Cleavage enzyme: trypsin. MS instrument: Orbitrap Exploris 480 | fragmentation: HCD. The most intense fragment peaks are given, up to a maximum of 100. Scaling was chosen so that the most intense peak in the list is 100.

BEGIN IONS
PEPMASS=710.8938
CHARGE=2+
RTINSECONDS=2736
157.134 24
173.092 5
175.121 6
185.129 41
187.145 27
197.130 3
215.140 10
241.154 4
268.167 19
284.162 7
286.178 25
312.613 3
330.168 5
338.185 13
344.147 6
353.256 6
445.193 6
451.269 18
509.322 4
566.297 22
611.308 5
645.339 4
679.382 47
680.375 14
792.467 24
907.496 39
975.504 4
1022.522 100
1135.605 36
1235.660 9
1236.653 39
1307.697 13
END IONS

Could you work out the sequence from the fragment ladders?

For precursor m/z 710.8938 and charge 2+: neutral mass 1419.773 Da.

The y-ion series, read from the C-terminus, with a start of 19.018 (water plus a proton):
y1 175.121: +156.103 = R
y2 338.185: +163.064 = Y
y3 451.269: +113.084 = L/I
y4 566.297: +115.028 = D
y5 679.382: +113.085 = L/I
y? 1022.522: +343.140 = an unresolved gap
y? 1135.605: +113.083 = L/I
y? 1236.653: +101.048 = T
y? 1307.697: +71.044 = A
From the last y ion to the intact peptide (MH+): 113.08 = L/I

From a start of one proton (1.007), the b ions read from the N-terminal end:
b2 185.129: +184.122 = a gap that fits A + L/I (order open)
b3 286.178: +101.049 = T

These singly charged ions give only part of the sequence: LATL<343.140>LDLYR. Each L may be isoleucine.

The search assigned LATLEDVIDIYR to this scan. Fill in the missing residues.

The gap of 343.140 is EDV, calculated 343.138.
The whole peptide comes to 1419.761 Da, against 1419.773 measured.

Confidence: 0.95
Explained peaks: 1022.52 [y8]; 679.38 [y5]; 185.13 [b2]; 1236.65 [y10]; 1135.61 [y9]; 187.15 [internal-TL-CO]; 286.18 [b3]; 157.13 [a2]; 566.30 [y4]; 268.17 [b3-H2O]; 451.27 [y3]; 338.19 [y2]; 1307.70 [y11]; 215.14 [internal-TL]; 175.12 [y1]; 344.15 [internal-EDV]; 173.09 [internal-AT]; 645.34 [y11-H2O(2+)]; 197.13 [internal-TL-H2O]